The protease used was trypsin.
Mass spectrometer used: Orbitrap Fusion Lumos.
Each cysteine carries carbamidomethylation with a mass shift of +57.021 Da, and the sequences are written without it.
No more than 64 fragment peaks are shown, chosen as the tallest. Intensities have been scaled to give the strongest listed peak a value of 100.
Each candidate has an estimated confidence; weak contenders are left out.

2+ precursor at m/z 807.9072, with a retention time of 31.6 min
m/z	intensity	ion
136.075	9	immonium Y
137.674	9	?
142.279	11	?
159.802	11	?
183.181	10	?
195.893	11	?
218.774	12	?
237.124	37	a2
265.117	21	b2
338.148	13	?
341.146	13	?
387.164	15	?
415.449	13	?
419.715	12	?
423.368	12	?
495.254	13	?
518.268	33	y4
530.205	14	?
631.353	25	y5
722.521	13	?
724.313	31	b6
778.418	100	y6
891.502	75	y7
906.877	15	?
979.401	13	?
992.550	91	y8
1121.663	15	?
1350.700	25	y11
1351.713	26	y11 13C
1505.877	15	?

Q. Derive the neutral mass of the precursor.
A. Applying (m/z − 1.00728) × 2 yields 1613.800 Da.

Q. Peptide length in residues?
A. Its length is 13 residues.

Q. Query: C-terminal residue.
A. Arginine, written R.

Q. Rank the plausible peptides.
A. TYDDKTIFITQNR (0.99)

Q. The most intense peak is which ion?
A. m/z 778.418 = y6; the last 6 residues (FITQNR), charge 1+.

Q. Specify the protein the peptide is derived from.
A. Phosphatidylglycerol lysyltransferase (Fjoh_3190, A5FF17), residues 578 to 590.